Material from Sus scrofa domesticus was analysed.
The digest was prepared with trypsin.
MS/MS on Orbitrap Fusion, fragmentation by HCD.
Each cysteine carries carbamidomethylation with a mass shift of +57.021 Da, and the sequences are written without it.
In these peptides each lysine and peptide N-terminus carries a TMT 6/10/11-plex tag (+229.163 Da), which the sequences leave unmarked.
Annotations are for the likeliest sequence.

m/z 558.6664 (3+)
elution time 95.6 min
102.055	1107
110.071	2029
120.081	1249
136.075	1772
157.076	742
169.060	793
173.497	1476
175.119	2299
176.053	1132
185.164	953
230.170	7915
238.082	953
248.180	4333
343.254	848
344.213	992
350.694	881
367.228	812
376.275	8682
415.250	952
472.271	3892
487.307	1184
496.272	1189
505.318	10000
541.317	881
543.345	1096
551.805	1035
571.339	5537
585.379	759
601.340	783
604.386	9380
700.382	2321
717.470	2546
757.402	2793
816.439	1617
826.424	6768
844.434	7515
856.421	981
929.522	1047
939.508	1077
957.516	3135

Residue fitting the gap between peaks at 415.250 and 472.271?
The distance between the peaks is 57.021, which fits the residue mass of glycine (G), 57.021.

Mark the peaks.
505.318  y2
604.386  y3
376.275  y1
230.170  tag ion
844.434  b7
826.424  b7-H2O
571.339  b4
472.271  b3
957.516  b8
757.402  b6
717.470  y4
700.382  b5
816.439  a7
487.307  y2-H2O
102.055  immonium E
543.345  a4
939.508  b8-H2O
929.522  a8
344.213  b1
415.250  b2

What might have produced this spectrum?
NAGVEGSLIVEK (confidence 0.99)

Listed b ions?
b1, b2, b3, b4, b5, b6, b7 and b8.